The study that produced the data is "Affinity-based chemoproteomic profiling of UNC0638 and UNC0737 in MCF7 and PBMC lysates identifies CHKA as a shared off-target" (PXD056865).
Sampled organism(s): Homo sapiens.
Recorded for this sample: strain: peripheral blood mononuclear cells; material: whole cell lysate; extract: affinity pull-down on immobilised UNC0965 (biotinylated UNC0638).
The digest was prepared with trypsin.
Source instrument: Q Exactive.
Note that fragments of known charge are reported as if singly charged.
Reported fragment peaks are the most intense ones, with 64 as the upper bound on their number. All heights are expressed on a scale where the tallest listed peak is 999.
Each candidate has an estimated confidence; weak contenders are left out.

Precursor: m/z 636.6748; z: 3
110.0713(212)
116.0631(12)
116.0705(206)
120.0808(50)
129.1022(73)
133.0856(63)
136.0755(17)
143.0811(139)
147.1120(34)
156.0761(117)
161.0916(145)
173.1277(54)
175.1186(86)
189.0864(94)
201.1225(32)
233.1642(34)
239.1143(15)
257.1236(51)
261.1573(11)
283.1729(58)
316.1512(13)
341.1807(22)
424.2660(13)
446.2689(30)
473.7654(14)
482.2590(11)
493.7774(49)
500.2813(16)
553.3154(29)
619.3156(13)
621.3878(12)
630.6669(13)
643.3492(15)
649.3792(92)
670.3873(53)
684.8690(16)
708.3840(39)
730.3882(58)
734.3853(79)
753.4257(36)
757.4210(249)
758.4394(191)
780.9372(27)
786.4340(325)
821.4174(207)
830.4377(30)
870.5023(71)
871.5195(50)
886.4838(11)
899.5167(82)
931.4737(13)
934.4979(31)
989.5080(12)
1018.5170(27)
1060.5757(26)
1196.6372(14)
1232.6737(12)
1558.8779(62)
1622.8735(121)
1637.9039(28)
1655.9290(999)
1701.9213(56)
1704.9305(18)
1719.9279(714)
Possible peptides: {"STPGLRPQHLSGLEM[+15.9949]IR": "90%"}
Mods: oxidation on M15 | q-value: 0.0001 | Protein match: RNA 3'-terminal phosphate cyclase (RTCA, O00442) | Residues: 44-60
Identified fragments: 110.0713 (immonium H); 161.0916 (a2); 175.1186 (y1); 189.0864 (b2); 424.2660 (int PGLR); 500.2813 (y4-64); 630.6669 (p-18^3+); 649.3792 (int PGLRPQ); 670.3873 (y6-64); 734.3853 (y6); 757.4210 (y7-64); 821.4174 (y7); 870.5023 (y8-64); 934.4979 (y8); 1232.6737 (y11-64); 1558.8779 (y14-64); 1622.8735 (y14); 1655.9290 (y15-64); 1701.9213 (y15-18); 1719.9279 (y15)